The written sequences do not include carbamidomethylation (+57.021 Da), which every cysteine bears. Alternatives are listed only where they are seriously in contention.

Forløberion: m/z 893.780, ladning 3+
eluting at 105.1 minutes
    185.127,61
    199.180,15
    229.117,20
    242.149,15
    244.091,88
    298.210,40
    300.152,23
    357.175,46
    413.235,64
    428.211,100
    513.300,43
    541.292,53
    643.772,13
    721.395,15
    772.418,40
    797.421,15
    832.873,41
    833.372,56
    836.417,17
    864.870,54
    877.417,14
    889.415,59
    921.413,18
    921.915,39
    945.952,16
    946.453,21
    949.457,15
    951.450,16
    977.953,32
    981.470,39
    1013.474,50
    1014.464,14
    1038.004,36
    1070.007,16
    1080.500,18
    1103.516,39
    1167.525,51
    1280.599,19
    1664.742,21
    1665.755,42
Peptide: ALQDIIAILGM(ox)DELSEDDKM(ox)TVAR
Match probability: 0.99
Modifications: oxidation on M11 and oxidation on M20
Calculated mass: 2678.3143 Da
Share of listed intensity explained: 72%
Bonds covered: 13 of 23
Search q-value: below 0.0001
Protein: ATP synthase subunit beta (PANT1444_LOCUS20575, A0A7S0I4T9)
Position in protein: 400-423
Protein's organism: Phaeocystis antarctica
Order not shown by the fragments: A1-L2, Q3-D4, G10-E13, K19-R24
What each peak is: y6 = 721.395, y7 = 836.417, y8 = 951.450, y9 = 1080.500, y10 = 1167.525, y11 = 1280.599, y15^2 = 864.870, y16^2 = 921.413, y17^2 = 977.953, y18^2 = 1013.474, y19^2 = 1070.007, b2 = 185.127, b4 = 428.211, b5 = 541.292, y15-64 = 1664.742, y15-64^2 = 832.873, y16-64^2 = 889.415, y17-64^2 = 945.952, y18-64^2 = 981.470, a5 = 513.300, IIA internal = 298.210, LQD internal = 357.175, DIIA internal = 413.235, y15-64^2+i = 833.372, y16^2+i = 921.915, y17-64^2+i = 946.453

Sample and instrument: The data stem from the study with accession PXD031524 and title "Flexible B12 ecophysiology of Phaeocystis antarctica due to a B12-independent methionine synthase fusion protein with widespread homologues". organism=Phaeocystis antarctica. The peptides come from proteins digested with trypsin. Acquisition instrument: Q Exactive.